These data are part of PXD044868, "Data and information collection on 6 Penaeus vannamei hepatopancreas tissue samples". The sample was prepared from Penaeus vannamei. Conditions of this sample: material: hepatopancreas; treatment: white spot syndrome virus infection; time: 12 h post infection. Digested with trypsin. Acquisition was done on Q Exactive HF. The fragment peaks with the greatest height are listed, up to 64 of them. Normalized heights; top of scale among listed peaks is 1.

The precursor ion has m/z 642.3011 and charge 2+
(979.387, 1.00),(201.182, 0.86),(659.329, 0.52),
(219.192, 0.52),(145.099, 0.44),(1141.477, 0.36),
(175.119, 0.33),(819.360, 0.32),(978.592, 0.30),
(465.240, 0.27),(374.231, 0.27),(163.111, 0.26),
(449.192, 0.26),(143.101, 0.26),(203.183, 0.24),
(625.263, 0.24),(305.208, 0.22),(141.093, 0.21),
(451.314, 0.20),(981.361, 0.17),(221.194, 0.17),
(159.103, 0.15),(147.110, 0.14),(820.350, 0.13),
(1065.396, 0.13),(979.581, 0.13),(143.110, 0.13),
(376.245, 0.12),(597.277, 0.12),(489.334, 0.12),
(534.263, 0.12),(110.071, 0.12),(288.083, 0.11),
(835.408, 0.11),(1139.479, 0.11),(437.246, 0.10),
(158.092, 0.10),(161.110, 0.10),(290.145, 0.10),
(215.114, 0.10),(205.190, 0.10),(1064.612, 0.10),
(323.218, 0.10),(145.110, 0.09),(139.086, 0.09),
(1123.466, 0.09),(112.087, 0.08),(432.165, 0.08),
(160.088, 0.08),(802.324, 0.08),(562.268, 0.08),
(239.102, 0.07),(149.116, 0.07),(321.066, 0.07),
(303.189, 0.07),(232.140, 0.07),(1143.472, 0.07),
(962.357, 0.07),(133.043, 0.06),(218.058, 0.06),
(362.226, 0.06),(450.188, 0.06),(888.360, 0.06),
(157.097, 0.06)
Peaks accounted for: {"659.329": "y6", "175.119": "y1", "819.360": "y7", "465.240": "b1", "449.192": "y4", "625.263": "b2", "597.277": "a2", "835.408": "b4", "437.246": "a1", "158.092": "y1-NH3", "215.114": "y2-NH3", "112.087": "imm(R-NH3)", "432.165": "y4-NH3", "802.324": "y7-NH3", "562.268": "y5", "232.140": "y2", "133.043": "imm(C(cam))"}
First choice: (itraq8)-C(cam)C(cam)PIGC(cam)GR
Probability: 99%
Close rivals: none in contention
Mods: an iTRAQ 8-plex tag on the N-terminus, carbamidomethylation on C1, carbamidomethylation on C2 and carbamidomethylation on C6
Formula: C43[13C]7H86N17[15N]O15S3
Calculated mass: 1282.5887 Da
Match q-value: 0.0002
Observed mass: 1282.588 Da
Order taken from the database: G5-C6